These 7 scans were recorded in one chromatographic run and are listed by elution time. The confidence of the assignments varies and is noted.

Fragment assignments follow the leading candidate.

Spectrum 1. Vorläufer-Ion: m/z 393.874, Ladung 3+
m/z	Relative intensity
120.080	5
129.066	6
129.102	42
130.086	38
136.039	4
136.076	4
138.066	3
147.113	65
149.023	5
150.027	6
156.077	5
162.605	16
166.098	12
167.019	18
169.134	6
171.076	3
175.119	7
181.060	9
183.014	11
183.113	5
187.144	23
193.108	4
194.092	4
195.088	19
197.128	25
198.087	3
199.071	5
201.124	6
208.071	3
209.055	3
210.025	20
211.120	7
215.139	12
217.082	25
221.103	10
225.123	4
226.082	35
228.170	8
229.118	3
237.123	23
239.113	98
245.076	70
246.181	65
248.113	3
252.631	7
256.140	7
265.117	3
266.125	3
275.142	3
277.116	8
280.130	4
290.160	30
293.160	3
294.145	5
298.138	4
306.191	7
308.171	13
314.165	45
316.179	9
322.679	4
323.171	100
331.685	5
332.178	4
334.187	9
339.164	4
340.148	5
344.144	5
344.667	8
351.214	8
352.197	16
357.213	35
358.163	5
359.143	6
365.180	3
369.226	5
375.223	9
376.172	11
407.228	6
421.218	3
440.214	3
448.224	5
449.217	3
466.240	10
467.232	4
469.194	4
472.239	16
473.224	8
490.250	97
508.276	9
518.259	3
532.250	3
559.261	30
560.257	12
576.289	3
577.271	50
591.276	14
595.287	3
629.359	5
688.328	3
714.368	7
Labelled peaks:
y1 +K: 147.113
y2 +V: 246.181
y3 +E: 375.223
y4 +D: 490.250
y6 +Q[-17.0265]I: 714.368
b2 +HT: 239.113
b3 +L: 352.197
b4 +N: 466.240
b5 +Q[-17.0265]: 577.271
y1-H2O: 129.102
y1-NH3: 130.086
y2-H2O: 228.170
y3-H2O: 357.213
y4-H2O: 472.239
y4-NH3: 473.224
b2-H2O: 221.103
b3-H2O: 334.187
b4-NH3: 449.217
b5-H2O: 559.261
a2: 211.120
internal-TL-CO: 187.144
internal-Q[-17.0265]I-CO: 197.128
internal-NQ[-17.0265]-CO: 198.087
internal-ID-CO: 201.124
internal-TL: 215.139
internal-DE-CO: 217.082
internal-Q[-17.0265]I: 225.123
internal-NQ[-17.0265]: 226.082
internal-ID: 229.118
internal-DE: 245.076
internal-LNQ[-17.0265]: 339.164
internal-Q[-17.0265]ID: 340.148
internal-DEV: 344.144
internal-IDE: 358.163
internal-TLNQ[-17.0265]: 440.214
internal-Q[-17.0265]IDE: 469.194
ID: HTLNQ[-17.0265]IDEVK 0.60; HTLN[-17.0265]QIDEVK 0.15
Localization is not certain.

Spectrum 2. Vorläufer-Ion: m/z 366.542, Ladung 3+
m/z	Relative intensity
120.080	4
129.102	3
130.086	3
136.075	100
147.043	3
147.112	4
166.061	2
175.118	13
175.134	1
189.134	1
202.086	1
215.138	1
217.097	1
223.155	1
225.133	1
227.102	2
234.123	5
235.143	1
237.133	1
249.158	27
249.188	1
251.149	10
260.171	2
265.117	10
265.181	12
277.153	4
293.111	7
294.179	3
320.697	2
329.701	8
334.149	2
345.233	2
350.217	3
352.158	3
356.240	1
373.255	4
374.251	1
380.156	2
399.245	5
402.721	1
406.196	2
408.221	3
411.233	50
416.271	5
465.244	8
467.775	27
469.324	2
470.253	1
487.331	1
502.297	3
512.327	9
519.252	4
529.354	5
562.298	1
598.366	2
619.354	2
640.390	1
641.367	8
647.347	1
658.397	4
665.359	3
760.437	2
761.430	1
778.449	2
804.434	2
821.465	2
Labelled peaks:
y1 +R: 175.118
y2 +R[+14.0157]: 345.233
y3 +A: 416.271
y4 +I: 529.354
y4++: 265.181
y5 +E: 658.397
y5++: 329.701
y6 +Y: 821.465
y6++: 411.233
y7++ +L: 467.775
b2 +YL: 277.153
y3-NH3: 399.245
y4-NH3: 512.327
y5-H2O: 640.390
y5-NH3: 641.367
y5-H2O++: 320.697
y6-NH3: 804.434
y6-NH3++: 402.721
a2: 249.158
internal-YE-CO: 265.117
internal-YE: 293.111
internal-LYE: 406.196
Imm-Y: 136.075
ID: YLYEIAR[+14.0157]R 0.85
Modifications: methylation on R7 | Intensity explained: 74%

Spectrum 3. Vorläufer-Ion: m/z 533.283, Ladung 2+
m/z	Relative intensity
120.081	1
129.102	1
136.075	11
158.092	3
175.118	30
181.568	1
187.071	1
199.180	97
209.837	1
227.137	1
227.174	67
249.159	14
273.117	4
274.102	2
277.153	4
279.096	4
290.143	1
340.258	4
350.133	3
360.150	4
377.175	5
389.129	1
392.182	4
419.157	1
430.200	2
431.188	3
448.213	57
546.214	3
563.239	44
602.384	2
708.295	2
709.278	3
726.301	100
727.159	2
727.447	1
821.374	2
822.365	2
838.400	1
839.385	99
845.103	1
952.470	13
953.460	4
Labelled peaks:
y1 +R: 175.118
y2 +S[+27.9949]: 290.143
y3 +S: 377.175
y4 +A: 448.213
y5 +D: 563.239
y6 +Y: 726.301
y7 +I: 839.385
y8 +L: 952.470
b2 +LL: 227.174
b3 +I: 340.258
y1-NH3: 158.092
y2-NH3: 273.117
y3-NH3: 360.150
y4-H2O: 430.200
y4-NH3: 431.188
y5-NH3: 546.214
y6-H2O: 708.295
y6-NH3: 709.278
y7-H2O: 821.374
y7-NH3: 822.365
a2: 199.180
internal-DA: 187.071
internal-IY-CO: 249.159
internal-DAS: 274.102
internal-IY: 277.153
internal-YD: 279.096
internal-YDA: 350.133
internal-DASS[+27.9949]: 389.129
internal-IYD: 392.182
Imm-Y: 136.075
ID: LLIYDASS[+27.9949]R 0.90
Modifications: formylation on S8 | Intensity explained: 97%

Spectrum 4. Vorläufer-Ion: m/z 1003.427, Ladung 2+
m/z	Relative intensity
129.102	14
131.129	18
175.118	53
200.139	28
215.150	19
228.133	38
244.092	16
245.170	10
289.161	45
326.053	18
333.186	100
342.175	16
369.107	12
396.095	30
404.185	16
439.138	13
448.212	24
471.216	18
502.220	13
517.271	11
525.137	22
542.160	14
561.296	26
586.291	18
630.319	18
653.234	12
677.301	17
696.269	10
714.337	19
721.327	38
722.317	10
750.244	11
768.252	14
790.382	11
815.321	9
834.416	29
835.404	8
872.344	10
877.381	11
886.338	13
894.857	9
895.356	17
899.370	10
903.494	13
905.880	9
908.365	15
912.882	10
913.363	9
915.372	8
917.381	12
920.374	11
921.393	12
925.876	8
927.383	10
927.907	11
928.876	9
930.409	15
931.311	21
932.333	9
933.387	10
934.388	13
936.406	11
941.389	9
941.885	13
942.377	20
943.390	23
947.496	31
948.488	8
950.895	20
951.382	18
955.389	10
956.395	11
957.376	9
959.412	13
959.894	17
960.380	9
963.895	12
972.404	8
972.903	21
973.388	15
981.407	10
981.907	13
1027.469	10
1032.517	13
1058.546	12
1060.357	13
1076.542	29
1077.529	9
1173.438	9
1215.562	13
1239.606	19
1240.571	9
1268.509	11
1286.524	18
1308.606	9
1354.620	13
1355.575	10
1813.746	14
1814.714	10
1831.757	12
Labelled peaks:
y1 +R: 175.118
y3 +GT: 333.186
y4 +D: 448.212
y5 +L: 561.296
y6 +C[+57.0215]: 721.327
y7 +L: 834.416
y8 +L: 947.496
y9 +E: 1076.542
y10 +Y: 1239.606
y11 +D: 1354.620
b2 +NL: 228.133
b3 +N: 342.175
b10-NH3: 1268.509
b15-H2O: 1813.746
b15-NH3: 1814.714
a2: 200.139
ID: NLNEKDYELLC[+57.0215]LDGTR, carrying an iron(III) ion in place of three protons (+52.911 Da) at an undetermined site 0.90

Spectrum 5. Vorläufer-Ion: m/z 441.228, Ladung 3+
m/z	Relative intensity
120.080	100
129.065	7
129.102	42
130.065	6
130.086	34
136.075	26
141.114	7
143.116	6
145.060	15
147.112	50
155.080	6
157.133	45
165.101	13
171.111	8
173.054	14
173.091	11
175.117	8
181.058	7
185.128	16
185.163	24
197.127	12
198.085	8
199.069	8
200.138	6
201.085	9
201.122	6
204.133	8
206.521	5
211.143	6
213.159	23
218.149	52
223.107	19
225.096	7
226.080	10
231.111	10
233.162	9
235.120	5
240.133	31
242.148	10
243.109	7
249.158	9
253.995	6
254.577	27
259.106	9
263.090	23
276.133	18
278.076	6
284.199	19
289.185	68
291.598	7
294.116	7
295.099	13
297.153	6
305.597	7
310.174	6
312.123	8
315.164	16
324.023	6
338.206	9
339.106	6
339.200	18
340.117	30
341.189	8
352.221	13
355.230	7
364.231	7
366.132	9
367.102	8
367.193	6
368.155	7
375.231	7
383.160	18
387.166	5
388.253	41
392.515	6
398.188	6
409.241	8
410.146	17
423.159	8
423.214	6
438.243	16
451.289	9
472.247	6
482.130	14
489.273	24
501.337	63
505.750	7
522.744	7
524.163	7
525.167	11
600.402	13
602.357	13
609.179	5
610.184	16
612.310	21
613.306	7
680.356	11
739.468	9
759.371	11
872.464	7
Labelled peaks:
y1 +K: 147.112
y2 +A: 218.149
y3 +A: 289.185
y4 +V: 388.253
y5 +L: 501.337
y6 +V: 600.402
b2 +AL: 185.128
b5 +QD[+52.9115]Q: 609.179
y1-H2O: 129.102
y1-NH3: 130.086
y2-H2O: 200.138
y2-NH3: 201.122
a2: 157.133
internal-VAA: 242.148
internal-LVAA: 355.230
ID: ALQDQLVLVAAK plus an iron(III) ion in place of three protons (+52.911 Da), site not determined 0.90

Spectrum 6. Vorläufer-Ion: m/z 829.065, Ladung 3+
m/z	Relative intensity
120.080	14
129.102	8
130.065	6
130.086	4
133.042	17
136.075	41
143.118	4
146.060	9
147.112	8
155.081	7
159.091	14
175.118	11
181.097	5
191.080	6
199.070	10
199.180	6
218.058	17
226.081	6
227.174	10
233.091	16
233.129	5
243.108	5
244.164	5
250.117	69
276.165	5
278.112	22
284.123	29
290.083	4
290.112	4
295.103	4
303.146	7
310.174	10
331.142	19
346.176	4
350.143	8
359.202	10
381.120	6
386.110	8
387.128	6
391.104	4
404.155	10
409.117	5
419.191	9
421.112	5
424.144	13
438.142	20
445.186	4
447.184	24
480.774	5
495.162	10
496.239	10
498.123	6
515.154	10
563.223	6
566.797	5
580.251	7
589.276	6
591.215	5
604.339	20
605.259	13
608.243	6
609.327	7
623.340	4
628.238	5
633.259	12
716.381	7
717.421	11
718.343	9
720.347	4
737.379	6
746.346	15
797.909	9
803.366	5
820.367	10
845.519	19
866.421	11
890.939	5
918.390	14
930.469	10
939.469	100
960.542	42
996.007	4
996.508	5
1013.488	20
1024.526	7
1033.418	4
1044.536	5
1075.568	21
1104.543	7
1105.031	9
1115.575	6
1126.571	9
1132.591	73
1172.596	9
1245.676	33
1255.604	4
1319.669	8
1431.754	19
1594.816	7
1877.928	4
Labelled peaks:
y1 +R: 175.118
y2 +T: 276.165
y5 +SQL: 604.339
y6 +I: 717.421
y7 +K: 845.519
y8 +D: 960.542
y8++: 480.774
y9 +N[+0.9840]: 1075.568
y10 +G: 1132.591
y10++: 566.797
y11 +L: 1245.676
y11++: 623.340
y12 +W: 1431.754
y12++: 716.381
y13 +Y: 1594.816
y13++: 797.909
y15++ +GE: 890.939
y16 +P: 1877.928
y16++: 939.469
y17++ +L: 996.007
y18++ +G: 1024.526
y19++ +C[+57.0215]: 1104.543
b2 +NY: 278.112
b3 +C[+57.0215]: 438.142
b4 +G: 495.162
b5 +L: 608.243
y10-NH3: 1115.575
y16-H2O++: 930.469
b3-NH3: 421.112
b5-NH3: 591.215
a2: 250.117
a5: 580.251
internal-PG: 155.081
internal-C[+57.0215]G: 218.058
internal-PGE: 284.123
internal-C[+57.0215]GL: 331.142
internal-YC[+57.0215]G: 381.120
internal-PGEY: 447.184
internal-PGEYW: 633.259
internal-PGEYWL: 746.346
Imm-C(cam): 133.042
Imm-Y: 136.075
Imm-W: 159.091
y17++ M+1: 996.508
ID: NYC[+57.0215]GLPGEYWLGN[+0.9840]DKISQLTR 0.99
Modifications: carbamidomethylation on C3 and deamidation on N13 | Intensity explained: 65%

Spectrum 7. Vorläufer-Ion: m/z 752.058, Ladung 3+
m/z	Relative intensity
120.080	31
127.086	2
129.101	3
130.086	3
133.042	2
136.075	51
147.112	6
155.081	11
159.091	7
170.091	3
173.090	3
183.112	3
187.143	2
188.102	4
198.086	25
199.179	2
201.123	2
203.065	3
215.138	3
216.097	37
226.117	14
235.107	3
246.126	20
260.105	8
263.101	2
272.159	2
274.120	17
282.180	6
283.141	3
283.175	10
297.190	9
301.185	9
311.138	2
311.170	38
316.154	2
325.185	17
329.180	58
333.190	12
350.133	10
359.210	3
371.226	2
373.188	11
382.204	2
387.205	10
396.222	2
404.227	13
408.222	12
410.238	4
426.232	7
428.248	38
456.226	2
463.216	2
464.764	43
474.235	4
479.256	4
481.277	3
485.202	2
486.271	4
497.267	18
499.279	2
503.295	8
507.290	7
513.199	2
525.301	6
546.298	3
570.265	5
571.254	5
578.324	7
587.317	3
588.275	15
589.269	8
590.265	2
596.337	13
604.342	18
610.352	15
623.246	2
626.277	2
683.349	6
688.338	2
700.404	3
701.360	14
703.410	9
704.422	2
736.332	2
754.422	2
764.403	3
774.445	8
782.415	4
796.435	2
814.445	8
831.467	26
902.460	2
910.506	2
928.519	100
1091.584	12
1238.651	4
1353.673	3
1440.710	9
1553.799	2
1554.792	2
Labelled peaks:
y1 +K: 147.112
y2 +W: 333.190
y3 +A: 404.227
y4 +V: 503.295
y5 +T: 604.342
y6 +V: 703.410
y7 +A: 774.445
y8 +G: 831.467
y9 +P: 928.519
y9++: 464.764
y10 +Y: 1091.584
y10++: 546.298
y11 +F: 1238.651
y12 +D: 1353.673
y13 +S: 1440.710
y14 +I: 1553.799
b2 +[+43.0058]-AT: 216.097
b3 +L: 329.180
b4 +V: 428.248
b5 +C[+57.0215]: 588.275
b6 +L: 701.360
b7 +I: 814.445
y1-H2O: 129.101
y1-NH3: 130.086
y3-NH3: 387.205
y4-NH3: 486.271
y5-NH3: 587.317
y9-H2O: 910.506
b2-H2O: 198.086
b3-H2O: 311.170
b4-H2O: 410.238
b5-H2O: 570.265
b6-H2O: 683.349
b7-H2O: 796.435
a2: 188.102
a3: 301.185
internal-PG-CO: 127.086
internal-PG: 155.081
internal-IS-H2O: 183.112
internal-TL-CO: 187.143
internal-IS: 201.123
internal-SD: 203.065
internal-TL: 215.138
internal-PGA: 226.117
internal-DF-CO: 235.107
internal-C[+57.0215]L-CO: 246.126
internal-VC[+57.0215]: 260.105
internal-DF: 263.101
internal-AVT: 272.159
internal-C[+57.0215]L: 274.120
internal-FY-CO: 283.141
internal-FY: 311.138
internal-PGAV: 325.185
internal-SDF: 350.133
internal-AVTV: 371.226
internal-LVC[+57.0215]: 373.188
internal-PGAVT: 426.232
internal-ISDF: 463.216
internal-TLVC[+57.0215]: 474.235
internal-SDFY: 513.199
internal-PGAVTV: 525.301
Imm-F: 120.080
Imm-C(cam): 133.042
Imm-Y: 136.075
Imm-W: 159.091
y14 M+1: 1554.792
ID: [+43.0058]-ATLVC[+57.0215]LISDFYPGAVTVAWK 0.85
Modifications: carbamylation on the N-terminus and carbamidomethylation on C5 | Intensity explained: 83%

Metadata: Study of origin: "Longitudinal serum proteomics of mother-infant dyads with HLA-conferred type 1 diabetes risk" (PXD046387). The biological source of the sample is Homo sapiens. Conditions of this sample: material: cord blood serum; clinical group: HLA-conferred type 1 diabetes risk; time: birth. The proteins had been digested by trypsin. Instrument used: Q Exactive HF. Fragmentation used: HCD.